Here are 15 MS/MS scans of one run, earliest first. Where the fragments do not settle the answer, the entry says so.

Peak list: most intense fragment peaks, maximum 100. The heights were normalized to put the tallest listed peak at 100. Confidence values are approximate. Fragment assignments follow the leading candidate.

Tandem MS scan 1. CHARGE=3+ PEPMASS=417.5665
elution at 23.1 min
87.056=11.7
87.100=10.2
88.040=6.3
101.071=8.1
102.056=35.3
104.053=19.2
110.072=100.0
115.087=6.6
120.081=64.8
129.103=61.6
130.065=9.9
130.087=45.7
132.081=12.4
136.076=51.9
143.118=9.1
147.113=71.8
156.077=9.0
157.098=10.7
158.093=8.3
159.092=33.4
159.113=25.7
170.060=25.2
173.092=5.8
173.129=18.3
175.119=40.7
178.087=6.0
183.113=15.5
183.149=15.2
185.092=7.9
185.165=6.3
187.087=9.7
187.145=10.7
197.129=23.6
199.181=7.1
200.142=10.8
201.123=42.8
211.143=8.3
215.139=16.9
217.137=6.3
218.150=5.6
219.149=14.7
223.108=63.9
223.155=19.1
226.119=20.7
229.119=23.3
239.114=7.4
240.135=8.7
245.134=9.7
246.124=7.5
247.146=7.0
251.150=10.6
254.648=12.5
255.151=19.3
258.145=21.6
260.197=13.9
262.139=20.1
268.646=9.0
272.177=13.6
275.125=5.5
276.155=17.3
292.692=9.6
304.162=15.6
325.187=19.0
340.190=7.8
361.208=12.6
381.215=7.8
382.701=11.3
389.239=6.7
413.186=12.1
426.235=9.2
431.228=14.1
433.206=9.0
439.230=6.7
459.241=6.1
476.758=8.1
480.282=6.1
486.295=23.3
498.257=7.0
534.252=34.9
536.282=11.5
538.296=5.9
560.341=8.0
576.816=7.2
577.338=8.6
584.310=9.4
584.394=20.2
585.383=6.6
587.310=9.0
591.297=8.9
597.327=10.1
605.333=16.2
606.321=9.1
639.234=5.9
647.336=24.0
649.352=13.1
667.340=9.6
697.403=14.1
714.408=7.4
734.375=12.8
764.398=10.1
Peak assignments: 147.113 = y1 +K | 276.155 = y2 +E | 389.239 = y3 +I | 486.295 = y4 +P | 714.408 = y6 +VE | 426.235 = y7 2+ +H | 476.758 = y8 2+ +T | 576.816 = y10 2+ +SL | 185.092 = b2 +PS | 536.282 = b5 +LTH | 268.646 = b5 2+ | 764.398 = b7 +VE | 382.701 = b7 2+ | 431.228 = b8 2+ +P | 129.103 = y1-H2O | 130.087 = y1-NH3 | 258.145 = y2-H2O | 597.327 = y5-H2O | 381.215 = b4-H2O | 157.098 = a2 | 340.190 = EPI internal | 439.230 = SLTH internal | 102.056 = imm E | 110.072 = imm H
Proposed sequence: PSLTHVEPIEK picked at isotope +1
P(correct): 0.99

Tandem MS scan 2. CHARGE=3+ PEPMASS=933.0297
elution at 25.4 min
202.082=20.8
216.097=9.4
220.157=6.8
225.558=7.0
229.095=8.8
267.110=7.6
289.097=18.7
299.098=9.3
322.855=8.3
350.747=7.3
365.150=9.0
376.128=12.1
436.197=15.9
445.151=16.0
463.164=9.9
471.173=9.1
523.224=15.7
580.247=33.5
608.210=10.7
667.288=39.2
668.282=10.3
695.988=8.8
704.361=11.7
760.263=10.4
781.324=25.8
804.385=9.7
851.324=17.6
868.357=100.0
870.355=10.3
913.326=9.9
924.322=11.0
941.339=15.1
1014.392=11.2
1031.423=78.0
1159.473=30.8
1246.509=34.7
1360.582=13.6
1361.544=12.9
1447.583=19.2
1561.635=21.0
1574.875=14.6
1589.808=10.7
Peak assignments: 436.197 = y3 +TC[+57.0215]R | 523.224 = y4 +S | 580.247 = y5 +G | 667.288 = y6 +S | 781.324 = y7 +N | 868.357 = y8 +S | 1031.423 = y9 +Y | 1159.473 = y10 +Q | 1246.509 = y11 +S | 1447.583 = y13 +SN | 1561.635 = y14 +N | 289.097 = b2 +C[+57.0215]Q | 376.128 = b3 +S | 463.164 = b4 +S | 941.339 = b8 | 851.324 = y8-NH3 | 1014.392 = y9-NH3 | 445.151 = b4-H2O | 608.210 = b5-H2O | 924.322 = b8-NH3 | 202.082 = SN internal | 216.097 = QS internal | 229.095 = NN internal
Proposed sequence: C[+57.0215]QSSYSNNMYNSNSQYSNSGSTC[+57.0215]R picked at isotope +1
P(correct): 0.98

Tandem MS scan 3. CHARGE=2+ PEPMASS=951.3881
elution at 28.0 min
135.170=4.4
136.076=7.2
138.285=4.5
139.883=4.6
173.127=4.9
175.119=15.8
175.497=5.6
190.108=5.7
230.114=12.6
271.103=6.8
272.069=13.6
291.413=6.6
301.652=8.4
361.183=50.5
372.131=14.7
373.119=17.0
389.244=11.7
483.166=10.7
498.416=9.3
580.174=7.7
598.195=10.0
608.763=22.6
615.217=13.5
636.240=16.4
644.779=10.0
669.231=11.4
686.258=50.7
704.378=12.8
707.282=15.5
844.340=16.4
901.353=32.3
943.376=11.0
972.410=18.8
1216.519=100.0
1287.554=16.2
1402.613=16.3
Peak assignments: 175.119 = y1 +R | 361.183 = y3 +GE | 636.240 = y5 +C[+57.0215]D | 707.282 = y6 +A | 844.340 = y7 +H | 901.353 = y8 +G | 972.410 = y9 +A | 1216.519 = y11 +PF | 608.763 = y11 2+ | 1287.554 = y12 +A | 272.069 = b2 +C[+57.0215]Q[-17.0265] | 373.119 = b3 +T | 615.217 = b5 +QN | 686.258 = b6 +A | 483.166 = b4-H2O | 598.195 = b5-NH3 | 669.231 = b6-NH3 | 230.114 = TQ internal
Proposed sequence: C[+57.0215]Q[-17.0265]TQNAPFAGHAC[+57.0215]DGER
P(correct): 0.60
Alternative assignments: C[+57.0215]QTQ[-17.0265]NAPFAGHAC[+57.0215]DGER (0.10)

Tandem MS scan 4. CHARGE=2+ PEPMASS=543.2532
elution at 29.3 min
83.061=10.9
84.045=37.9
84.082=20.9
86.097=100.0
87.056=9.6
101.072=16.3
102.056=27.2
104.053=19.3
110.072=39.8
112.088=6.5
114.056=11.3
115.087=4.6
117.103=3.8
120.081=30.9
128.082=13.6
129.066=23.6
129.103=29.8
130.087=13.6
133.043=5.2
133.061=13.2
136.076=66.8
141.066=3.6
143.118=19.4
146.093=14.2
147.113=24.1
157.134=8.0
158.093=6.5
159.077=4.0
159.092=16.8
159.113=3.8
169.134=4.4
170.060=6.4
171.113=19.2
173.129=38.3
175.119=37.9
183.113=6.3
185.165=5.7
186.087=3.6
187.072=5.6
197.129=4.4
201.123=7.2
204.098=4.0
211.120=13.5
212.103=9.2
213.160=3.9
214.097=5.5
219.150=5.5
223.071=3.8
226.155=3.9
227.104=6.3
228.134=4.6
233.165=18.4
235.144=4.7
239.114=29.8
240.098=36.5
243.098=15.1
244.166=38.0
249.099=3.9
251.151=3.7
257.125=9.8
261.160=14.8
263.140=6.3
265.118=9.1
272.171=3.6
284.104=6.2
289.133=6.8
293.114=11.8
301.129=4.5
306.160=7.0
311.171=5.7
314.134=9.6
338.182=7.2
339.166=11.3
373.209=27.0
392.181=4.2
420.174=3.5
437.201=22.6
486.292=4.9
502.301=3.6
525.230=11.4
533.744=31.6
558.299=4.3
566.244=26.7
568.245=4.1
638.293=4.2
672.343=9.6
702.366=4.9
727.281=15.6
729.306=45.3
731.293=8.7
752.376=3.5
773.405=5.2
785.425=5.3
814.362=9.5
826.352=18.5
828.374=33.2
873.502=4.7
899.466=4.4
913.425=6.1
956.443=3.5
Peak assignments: 175.119 = y1 +R | 306.160 = y2 +M | 437.201 = y3 +M | 566.244 = y4 +E | 729.306 = y5 +Y | 828.374 = y6 +V | 956.443 = y7 +Q | 257.125 = b2 +QQ | 158.093 = y1-NH3 | 289.133 = y2-NH3 | 420.174 = y3-NH3 | 239.114 = b2-H2O | 240.098 = b2-NH3 | 338.182 = b3-H2O | 339.166 = b3-NH3 | 101.072 = a1 | 533.744 = parent-H2O 2+ | 392.181 = VYE internal | 84.045 = imm E-H2O | 102.056 = imm E | 104.053 = imm M | 112.088 = imm R-NH3 | 136.076 = imm Y
Proposed sequence: QQVYEMMR picked at isotope +1
P(correct): 0.99

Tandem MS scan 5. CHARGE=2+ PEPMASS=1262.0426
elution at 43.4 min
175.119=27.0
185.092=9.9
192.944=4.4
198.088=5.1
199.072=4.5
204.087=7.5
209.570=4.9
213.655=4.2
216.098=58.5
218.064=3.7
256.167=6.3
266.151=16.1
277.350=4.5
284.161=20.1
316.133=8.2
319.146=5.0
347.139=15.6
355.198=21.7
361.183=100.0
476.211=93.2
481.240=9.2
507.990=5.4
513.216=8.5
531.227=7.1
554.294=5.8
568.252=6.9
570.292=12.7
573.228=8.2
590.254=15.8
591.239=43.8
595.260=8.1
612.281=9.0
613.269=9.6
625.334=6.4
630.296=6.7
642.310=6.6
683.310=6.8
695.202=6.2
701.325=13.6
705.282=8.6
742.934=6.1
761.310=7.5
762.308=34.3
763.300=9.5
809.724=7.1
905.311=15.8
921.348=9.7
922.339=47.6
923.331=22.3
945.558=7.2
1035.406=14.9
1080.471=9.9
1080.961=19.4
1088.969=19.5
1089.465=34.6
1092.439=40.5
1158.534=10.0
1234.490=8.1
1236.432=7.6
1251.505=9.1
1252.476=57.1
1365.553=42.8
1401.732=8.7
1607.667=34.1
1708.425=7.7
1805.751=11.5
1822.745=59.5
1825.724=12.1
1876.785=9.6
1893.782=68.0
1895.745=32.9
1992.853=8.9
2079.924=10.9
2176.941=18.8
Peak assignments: 175.119 = y1 +R | 361.183 = y3 +GE | 476.211 = y4 +D | 590.254 = y5 +N | 705.282 = y6 +N[+0.9840] | 762.308 = y7 +G | 922.339 = y8 +C[+57.0215] | 1092.439 = y10 +GL | 1252.476 = y11 +C[+57.0215] | 1365.553 = y12 +L | 1607.667 = y14 +NQ | 1822.745 = y16 +SQ | 1893.782 = y17 +A | 1992.853 = y18 +V | 2176.941 = y20 +PS | 1088.969 = y20 2+ | 216.098 = b2 +TN | 347.139 = b3 +M | 531.227 = b5 +PS | 630.296 = b6 +V | 701.325 = b7 +A | 1158.534 = b11 | 573.228 = y5-NH3 | 905.311 = y8-NH3 | 198.088 = b2-H2O | 199.072 = b2-NH3 | 513.216 = b5-H2O | 612.281 = b6-H2O | 613.269 = b6-NH3 | 319.146 = a3 | 185.092 = PS internal | 266.151 = PSV-H2O internal | 284.161 = PSV internal | 316.133 = MPS internal | 355.198 = PSVA internal | 570.292 = PSVASQ internal | 1089.465 = y20 2+ M+1
Proposed sequence: TNMPSVASQNQLC[+57.0215]GLC[+57.0215]GN[+0.9840]NDGER
P(correct): 0.85
Alternative assignments: TNMPSVASQNQLC[+57.0215]GLC[+57.0215]GNN[+0.9840]DGER (0.15)

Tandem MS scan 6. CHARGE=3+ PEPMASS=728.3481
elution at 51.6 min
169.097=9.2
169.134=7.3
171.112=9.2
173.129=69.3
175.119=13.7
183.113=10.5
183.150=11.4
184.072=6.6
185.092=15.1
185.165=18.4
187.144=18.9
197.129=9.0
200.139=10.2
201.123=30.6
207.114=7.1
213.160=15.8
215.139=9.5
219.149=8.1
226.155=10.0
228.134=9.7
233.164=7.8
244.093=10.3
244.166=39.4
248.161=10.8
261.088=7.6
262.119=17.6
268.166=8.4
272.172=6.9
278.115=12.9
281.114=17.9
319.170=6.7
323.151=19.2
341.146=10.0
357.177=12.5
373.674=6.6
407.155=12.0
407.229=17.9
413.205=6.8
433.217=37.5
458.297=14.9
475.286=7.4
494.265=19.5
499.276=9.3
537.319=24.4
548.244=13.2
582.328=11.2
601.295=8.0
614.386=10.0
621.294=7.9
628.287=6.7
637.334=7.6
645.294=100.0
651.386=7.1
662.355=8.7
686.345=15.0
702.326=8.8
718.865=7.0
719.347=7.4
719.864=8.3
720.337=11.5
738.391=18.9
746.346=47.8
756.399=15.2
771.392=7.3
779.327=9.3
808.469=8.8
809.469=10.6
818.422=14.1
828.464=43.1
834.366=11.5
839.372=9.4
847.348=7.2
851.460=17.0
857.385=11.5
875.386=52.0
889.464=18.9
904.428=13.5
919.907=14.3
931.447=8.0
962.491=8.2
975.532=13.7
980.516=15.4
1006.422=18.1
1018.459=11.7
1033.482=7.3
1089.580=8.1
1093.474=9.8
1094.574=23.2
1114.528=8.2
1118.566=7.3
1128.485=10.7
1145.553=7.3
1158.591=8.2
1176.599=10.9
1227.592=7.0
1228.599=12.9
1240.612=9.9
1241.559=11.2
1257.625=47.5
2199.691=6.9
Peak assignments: 175.119 = y1 +R | 319.170 = y3 +SG | 433.217 = y4 +N | 548.244 = y5 +D | 645.294 = y6 +P | 323.151 = y6 2+ | 746.346 = y7 +T | 373.674 = y7 2+ | 875.386 = y8 +E | 1006.422 = y9 +M | 1093.474 = y10 +S | 857.385 = y15 2+ | 226.155 = b2 +KP | 582.328 = b5 +DQI | 828.464 = b7 +FV | 975.532 = b8 +F | 1089.580 = b9 +N | 1176.599 = b10 +S | 1018.459 = y18-H2O 2+ | 1158.591 = b10-H2O | 341.146 = PDQ internal | 357.177 = DQI internal | 601.295 = PDQIF internal
Proposed sequence: KPDQIFVFNSMETPDNSGR picked at isotope +1
P(correct): 0.99

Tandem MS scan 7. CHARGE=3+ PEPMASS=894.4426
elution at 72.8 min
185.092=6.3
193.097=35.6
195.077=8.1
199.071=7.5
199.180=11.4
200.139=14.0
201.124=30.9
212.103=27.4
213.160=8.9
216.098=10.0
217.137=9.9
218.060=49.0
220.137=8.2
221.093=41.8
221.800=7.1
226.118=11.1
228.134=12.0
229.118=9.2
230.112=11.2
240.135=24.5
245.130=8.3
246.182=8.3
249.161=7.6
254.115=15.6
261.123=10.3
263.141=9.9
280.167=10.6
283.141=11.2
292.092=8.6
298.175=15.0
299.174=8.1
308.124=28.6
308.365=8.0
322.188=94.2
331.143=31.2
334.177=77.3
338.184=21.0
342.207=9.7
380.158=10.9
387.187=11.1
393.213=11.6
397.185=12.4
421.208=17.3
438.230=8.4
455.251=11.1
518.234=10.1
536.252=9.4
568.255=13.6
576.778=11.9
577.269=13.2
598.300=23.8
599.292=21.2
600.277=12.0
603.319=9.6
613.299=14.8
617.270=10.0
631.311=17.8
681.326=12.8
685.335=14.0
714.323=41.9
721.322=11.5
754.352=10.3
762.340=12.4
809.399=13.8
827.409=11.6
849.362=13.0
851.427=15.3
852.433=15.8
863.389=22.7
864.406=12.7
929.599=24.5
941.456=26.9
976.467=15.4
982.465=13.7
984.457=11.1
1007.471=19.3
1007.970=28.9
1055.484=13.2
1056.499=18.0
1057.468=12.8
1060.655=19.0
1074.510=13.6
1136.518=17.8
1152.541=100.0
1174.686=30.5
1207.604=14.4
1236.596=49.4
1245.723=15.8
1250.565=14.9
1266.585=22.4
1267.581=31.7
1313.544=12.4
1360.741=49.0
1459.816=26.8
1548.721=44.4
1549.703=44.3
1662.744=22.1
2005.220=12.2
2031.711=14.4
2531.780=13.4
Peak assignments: 322.188 = y2 +FR | 600.277 = y4 +YD | 714.323 = y5 +N | 827.409 = y6 +L | 941.456 = y7 +N | 1055.484 = y8 +N | 1152.541 = y9 +P | 576.778 = y9 2+ | 1266.585 = y10 +N | 1548.721 = y13 +PNA | 1662.744 = y14 +N | 221.093 = b2 +GY | 334.177 = b3 +I | 809.399 = y6-H2O | 568.255 = y9-NH3 2+ | 193.097 = a2 | 280.167 = ISP-H2O internal | 283.141 = PNA internal | 298.175 = ISP internal | 397.185 = NPNA internal | 598.300 = PSLWN internal | 1267.581 = y10 M+1
Proposed sequence: GYIISPSLWNPNANPNNLNYDFR picked at isotope +2
P(correct): 0.95

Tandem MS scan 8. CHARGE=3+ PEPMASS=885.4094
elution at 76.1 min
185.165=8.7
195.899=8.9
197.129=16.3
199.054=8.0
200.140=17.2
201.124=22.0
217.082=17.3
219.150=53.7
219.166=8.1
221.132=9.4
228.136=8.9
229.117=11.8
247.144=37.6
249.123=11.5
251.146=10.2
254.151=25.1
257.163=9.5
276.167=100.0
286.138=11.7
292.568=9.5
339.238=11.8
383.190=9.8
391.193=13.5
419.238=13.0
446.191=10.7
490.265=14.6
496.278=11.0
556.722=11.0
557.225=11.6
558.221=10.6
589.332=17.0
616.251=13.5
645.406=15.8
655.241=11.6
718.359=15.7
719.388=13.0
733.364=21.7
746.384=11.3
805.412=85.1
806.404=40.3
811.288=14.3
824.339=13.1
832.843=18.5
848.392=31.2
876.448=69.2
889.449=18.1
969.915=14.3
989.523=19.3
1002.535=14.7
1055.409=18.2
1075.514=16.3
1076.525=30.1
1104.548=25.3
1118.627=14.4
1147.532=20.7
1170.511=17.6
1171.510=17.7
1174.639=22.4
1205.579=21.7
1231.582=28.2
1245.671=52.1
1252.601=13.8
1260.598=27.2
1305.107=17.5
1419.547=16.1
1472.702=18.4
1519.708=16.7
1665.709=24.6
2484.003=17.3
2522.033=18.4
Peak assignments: 276.167 = y2 +TR | 391.193 = y3 +D | 490.265 = y4 +V | 589.332 = y5 +V | 718.359 = y6 +E | 805.412 = y7 +S | 876.448 = y8 +A | 989.523 = y9 +L | 1104.548 = y10 +D | 1205.579 = y11 +T | 247.144 = b2 +VF | 1170.511 = b10 | 832.843 = b14 2+ | 733.364 = y13-H2O 2+ | 824.339 = b14-NH3 2+ | 219.150 = a2 | 1171.510 = b10 M+1
Proposed sequence: VFLNDDEHAEMFTDLASEVVDTR picked at isotope +1
P(correct): 0.98

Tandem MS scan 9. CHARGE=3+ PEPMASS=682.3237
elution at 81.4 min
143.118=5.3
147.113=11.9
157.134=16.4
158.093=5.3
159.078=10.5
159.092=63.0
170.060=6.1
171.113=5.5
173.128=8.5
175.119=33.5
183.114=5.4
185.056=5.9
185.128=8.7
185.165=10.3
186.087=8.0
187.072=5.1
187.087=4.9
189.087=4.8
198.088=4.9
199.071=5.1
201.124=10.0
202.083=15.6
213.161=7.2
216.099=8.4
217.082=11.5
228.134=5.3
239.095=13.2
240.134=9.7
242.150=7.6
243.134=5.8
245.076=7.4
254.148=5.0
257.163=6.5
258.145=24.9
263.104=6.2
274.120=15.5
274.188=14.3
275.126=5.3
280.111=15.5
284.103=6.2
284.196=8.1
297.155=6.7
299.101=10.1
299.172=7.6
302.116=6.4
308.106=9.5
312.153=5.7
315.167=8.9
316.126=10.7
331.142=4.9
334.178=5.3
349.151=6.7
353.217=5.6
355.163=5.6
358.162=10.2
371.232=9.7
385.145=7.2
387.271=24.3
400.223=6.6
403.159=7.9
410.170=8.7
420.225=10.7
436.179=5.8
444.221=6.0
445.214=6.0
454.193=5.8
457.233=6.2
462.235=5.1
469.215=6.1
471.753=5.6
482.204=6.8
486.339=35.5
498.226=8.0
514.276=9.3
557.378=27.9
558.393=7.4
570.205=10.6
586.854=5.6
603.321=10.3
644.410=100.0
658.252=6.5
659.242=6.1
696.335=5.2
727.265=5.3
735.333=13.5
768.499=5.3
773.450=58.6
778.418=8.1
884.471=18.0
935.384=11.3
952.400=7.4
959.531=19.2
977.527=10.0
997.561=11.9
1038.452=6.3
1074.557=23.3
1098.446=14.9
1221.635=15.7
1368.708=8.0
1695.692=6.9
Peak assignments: 175.119 = y1 +R | 274.188 = y2 +V | 387.271 = y3 +L | 486.339 = y4 +V | 557.378 = y5 +A | 644.410 = y6 +S | 773.450 = y7 +E | 959.531 = y8 +W | 1074.557 = y9 +D | 1221.635 = y10 +F | 1368.708 = y11 +F | 202.083 = b2 +SN | 316.126 = b3 +N | 403.159 = b4 +S | 158.093 = y1-NH3 | 257.163 = y2-NH3 | 471.753 = y8-NH3 2+ | 185.056 = b2-NH3 | 299.101 = b3-NH3 | 385.145 = b4-H2O | 498.226 = b5-H2O | 659.242 = b6-NH3 | 952.400 = b8-H2O | 143.118 = AV-CO internal | 159.078 = SA internal | 171.113 = AV internal | 173.128 = SL-CO internal | 183.114 = SL-H2O internal | 185.165 = VL-CO internal | 189.087 = ES-CO internal | 199.071 = ES-H2O internal | 201.124 = SL internal | 213.161 = VL internal | 217.082 = ES internal | 240.134 = SAV-H2O internal | 258.145 = SAV internal | 263.104 = FD internal | 274.120 = LC[+57.0215] internal | 280.111 = C[+57.0215]F-CO internal | 284.196 = AVL internal | 297.155 = NSL-H2O internal | 302.116 = DW internal | 308.106 = C[+57.0215]F internal | 315.167 = NSL internal | 371.232 = SAVL internal | 410.170 = FFD internal | 570.205 = C[+57.0215]FFD internal | 159.092 = imm W
Proposed sequence: SNNSLC[+57.0215]FFDWESAVLVR picked at isotope +1
P(correct): 0.99

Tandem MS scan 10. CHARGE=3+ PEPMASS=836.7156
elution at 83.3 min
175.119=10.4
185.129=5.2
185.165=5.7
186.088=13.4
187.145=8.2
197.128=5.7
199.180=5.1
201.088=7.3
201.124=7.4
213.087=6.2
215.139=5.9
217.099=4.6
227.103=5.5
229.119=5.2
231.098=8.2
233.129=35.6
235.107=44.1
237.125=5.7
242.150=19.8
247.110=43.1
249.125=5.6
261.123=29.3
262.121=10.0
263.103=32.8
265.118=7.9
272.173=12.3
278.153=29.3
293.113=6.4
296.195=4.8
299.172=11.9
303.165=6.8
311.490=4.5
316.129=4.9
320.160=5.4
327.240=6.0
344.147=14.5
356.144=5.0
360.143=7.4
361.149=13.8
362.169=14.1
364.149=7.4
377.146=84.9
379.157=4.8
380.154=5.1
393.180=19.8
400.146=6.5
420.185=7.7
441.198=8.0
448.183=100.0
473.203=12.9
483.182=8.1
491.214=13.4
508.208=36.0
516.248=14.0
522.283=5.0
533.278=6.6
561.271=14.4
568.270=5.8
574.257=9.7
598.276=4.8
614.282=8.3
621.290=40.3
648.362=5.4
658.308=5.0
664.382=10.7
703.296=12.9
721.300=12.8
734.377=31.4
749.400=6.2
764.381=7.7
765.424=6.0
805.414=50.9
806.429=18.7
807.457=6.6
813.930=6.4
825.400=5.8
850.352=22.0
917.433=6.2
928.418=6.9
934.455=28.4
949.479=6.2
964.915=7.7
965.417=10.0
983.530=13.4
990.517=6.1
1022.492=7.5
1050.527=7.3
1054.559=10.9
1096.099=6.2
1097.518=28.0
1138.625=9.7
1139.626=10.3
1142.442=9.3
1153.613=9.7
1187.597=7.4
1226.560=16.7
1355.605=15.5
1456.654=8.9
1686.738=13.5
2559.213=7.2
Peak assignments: 278.153 = y2 +MK | 393.180 = y3 +D | 508.208 = y4 +D | 621.290 = y5 +L | 734.377 = y6 +L | 805.414 = y7 +A | 934.455 = y8 +E | 1097.518 = y9 +Y | 1226.560 = y10 +E | 1355.605 = y11 +E | 1456.654 = y12 +T | 1686.738 = y14 +TE | 263.103 = b2 +DF | 377.146 = b3 +N | 448.183 = b4 +A | 561.271 = b5 +I | 261.123 = y2-NH3 | 917.433 = y8-NH3 | 965.417 = y16-NH3 2+ | 235.107 = a2 | 420.185 = a4 | 185.129 = AI internal | 186.088 = NA internal | 201.088 = EA internal | 201.124 = LD-CO internal | 213.087 = TE-H2O internal | 229.119 = LD internal | 231.098 = TE internal | 237.125 = YT-CO internal | 262.121 = FN internal | 265.118 = YT internal | 293.113 = EY internal | 299.172 = NAI internal | 344.147 = LDD internal | 360.143 = ETE internal | 362.169 = PYT internal | 364.149 = YEA internal | 491.214 = PYTE internal | 721.300 = PYTETE internal
Proposed sequence: DFNAIPYTETEEYEALLDDMK picked at isotope +1
P(correct): 0.99

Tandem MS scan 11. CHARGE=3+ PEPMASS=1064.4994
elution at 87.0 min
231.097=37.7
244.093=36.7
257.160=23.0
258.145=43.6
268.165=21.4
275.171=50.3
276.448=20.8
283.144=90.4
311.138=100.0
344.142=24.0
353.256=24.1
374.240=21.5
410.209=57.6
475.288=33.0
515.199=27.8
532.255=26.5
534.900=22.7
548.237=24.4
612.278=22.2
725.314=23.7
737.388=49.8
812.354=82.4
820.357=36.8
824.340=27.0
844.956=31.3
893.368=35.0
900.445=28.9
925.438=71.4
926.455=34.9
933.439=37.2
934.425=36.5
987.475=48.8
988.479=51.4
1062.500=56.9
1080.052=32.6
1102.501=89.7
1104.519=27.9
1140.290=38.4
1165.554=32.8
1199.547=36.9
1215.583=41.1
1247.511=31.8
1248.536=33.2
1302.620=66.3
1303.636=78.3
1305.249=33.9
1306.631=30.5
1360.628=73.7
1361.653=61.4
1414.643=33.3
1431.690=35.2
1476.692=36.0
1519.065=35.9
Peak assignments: 275.171 = y2 +QK | 374.240 = y3 +V | 475.288 = y4 +T | 737.388 = y6 +FD | 900.445 = y7 +Y | 987.475 = y8 +S | 1102.501 = y9 +D | 1215.583 = y10 +I | 1302.620 = y11 +S | 311.138 = b2 +FY | 410.209 = b3 +V | 1247.511 = b10 | 257.160 = y2-H2O | 258.145 = y2-NH3 | 824.340 = b7-NH3 | 283.144 = a2 | 988.479 = y8 M+1
Proposed sequence: FYVMNGENYELIDTAQSIDSYFDTVQK picked at isotope +1
P(correct): 0.85

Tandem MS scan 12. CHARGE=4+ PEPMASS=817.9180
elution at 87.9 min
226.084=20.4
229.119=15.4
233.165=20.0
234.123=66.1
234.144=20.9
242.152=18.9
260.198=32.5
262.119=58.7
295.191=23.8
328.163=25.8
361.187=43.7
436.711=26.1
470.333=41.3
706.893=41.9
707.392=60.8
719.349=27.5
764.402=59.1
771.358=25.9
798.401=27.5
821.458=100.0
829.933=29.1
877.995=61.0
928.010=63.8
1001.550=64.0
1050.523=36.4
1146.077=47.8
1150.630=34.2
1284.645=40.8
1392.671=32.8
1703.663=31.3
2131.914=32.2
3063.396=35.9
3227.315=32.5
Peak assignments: 260.198 = y2 +IK | 470.333 = y4 +PL | 706.893 = y12 2+ | 764.402 = y13 2+ +D | 928.010 = y16 2+ +TLL | 1001.550 = y17 2+ +F | 1146.077 = y19 2+ +C[+57.0215]E | 262.119 = b2 +NF | 361.187 = b3 +V | 234.123 = a2 | 328.163 = VNN internal | 707.392 = y12 2+ M+1
Proposed sequence: NFVNNLFQC[+57.0215]EFTLLDGEIRDDKEPLIK picked at isotope +1
P(correct): 0.85

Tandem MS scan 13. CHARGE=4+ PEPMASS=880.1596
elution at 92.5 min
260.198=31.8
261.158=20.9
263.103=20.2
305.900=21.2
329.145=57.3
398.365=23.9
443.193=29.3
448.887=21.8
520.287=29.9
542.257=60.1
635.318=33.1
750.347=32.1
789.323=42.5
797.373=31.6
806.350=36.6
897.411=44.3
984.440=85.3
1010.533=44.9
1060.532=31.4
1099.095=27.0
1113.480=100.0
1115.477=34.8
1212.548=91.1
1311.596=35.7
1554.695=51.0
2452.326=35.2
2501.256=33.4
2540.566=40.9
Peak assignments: 260.198 = y2 +LK | 520.287 = y4 +ME | 635.318 = y5 +D | 750.347 = y6 +D | 897.411 = y7 +F | 984.440 = y8 +S | 1113.480 = y9 +E | 1212.548 = y10 +V | 1311.596 = y11 +V | 1554.695 = y13 +DQ | 329.145 = b3 +NDV | 443.193 = b4 +N | 542.257 = b5 +V | 797.373 = b8-H2O | 263.103 = FD internal
Proposed sequence: NDVNVSSVVDADGLIEGNYDQVVESFDDMELK picked at isotope +2
P(correct): 0.90

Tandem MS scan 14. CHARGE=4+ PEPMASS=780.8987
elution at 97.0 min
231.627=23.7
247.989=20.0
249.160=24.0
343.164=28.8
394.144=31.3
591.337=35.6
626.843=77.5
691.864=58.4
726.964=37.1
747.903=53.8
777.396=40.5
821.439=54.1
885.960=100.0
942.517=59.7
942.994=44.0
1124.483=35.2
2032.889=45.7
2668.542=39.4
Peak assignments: 626.843 = y11 2+ | 747.903 = y13 2+ +LE | 821.439 = y14 2+ +F | 885.960 = y15 2+ +E | 394.144 = b3 +FMD
Proposed sequence: FMDLFPNGAELLEFLEANDNPRPVTIR picked at isotope +2
P(correct): 0.30
Alternative assignments: FMDLFPN[+0.9840]GAELLEFLEANDNPRPVTIR picked at isotope +1 (0.25)

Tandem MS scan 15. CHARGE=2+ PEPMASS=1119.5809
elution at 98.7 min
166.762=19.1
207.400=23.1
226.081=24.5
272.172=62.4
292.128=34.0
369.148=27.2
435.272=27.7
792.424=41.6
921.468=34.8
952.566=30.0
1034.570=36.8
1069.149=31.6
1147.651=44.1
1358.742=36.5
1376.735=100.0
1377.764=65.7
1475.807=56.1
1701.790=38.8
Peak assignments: 435.272 = y3 +FLR | 792.424 = y6 +EID | 921.468 = y7 +E | 1147.651 = y9 +LL | 1376.735 = y11 +QT | 1475.807 = y12 +V | 1358.742 = y11-H2O | 292.128 = YQ internal
Proposed sequence: IDYQNQVQTLLEEIDFLR picked at isotope +1
P(correct): 0.90

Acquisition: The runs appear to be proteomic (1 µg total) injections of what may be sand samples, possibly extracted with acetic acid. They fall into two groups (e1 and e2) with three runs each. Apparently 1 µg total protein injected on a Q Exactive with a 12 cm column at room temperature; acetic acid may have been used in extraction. Digestion was done with trypsin. Ion dissociation was performed by HCD.